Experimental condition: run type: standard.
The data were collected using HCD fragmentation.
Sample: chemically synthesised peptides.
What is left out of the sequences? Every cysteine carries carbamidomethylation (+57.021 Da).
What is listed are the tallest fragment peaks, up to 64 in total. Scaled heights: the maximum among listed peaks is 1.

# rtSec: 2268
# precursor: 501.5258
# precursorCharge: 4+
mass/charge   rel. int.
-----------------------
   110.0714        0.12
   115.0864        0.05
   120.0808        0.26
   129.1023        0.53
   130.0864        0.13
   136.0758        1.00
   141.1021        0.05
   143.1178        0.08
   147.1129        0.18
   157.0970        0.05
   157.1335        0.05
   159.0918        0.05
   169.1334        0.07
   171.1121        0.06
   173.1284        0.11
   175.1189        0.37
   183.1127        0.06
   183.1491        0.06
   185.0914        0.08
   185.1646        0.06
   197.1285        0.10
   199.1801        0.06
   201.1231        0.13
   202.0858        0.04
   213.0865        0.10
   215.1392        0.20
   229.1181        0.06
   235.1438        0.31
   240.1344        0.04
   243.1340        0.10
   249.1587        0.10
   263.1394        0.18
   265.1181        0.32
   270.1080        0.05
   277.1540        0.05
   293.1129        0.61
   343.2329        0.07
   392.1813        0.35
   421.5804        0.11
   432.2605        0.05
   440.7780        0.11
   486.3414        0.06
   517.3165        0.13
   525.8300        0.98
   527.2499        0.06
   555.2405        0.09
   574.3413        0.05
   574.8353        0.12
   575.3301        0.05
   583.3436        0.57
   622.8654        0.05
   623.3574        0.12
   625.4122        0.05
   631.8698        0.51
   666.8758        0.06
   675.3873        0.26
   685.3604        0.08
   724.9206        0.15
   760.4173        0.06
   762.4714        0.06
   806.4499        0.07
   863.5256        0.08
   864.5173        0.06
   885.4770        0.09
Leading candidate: YEVYVSPDGLTHRLVVR, probability 99%
Modifications: none
Formula: C91H143N25O26
Monoisotopic mass: 2002.0636 Da
Bond coverage: 10 of 16
Fragment assignments: {"imm H": 110.0714, "imm Y": 136.0758, "internal GL-CO": 143.1178, "internal SP-CO": 157.0970, "internal GL": 171.1121, "y1+": 175.1189, "internal SP": 185.0914, "internal LT-H2O": 197.1285, "internal EV-CO": 201.1231, "internal PD": 213.0865, "internal LT": 215.1392, "internal EV": 229.1181, "internal VY-CO": 235.1438, "internal VY": 263.1394, "a2+": 265.1181, "internal PDG": 270.1080, "b2+": 293.1129, "b3+": 392.1813, "y11+++": 421.5804, "y7-NH3++": 432.2605, "y7++": 440.7780, "y4+": 486.3414, "y9-NH3++": 517.3165, "y9++": 525.8300, "a4+": 527.2499, "b4+": 555.2405, "y10-H2O++": 574.3413, "y10-NH3++": 574.8353, "y10++": 583.3436, "y11-H2O++": 622.8654, "y11-NH3++": 623.3574, "y5-NH3+": 625.4122, "y11++": 631.8698, "y12-NH3++": 666.8758, "y12++": 675.3873, "y13++": 724.9206, "y6-NH3+": 762.4714, "y14++": 806.4499, "y7-NH3+": 863.5256}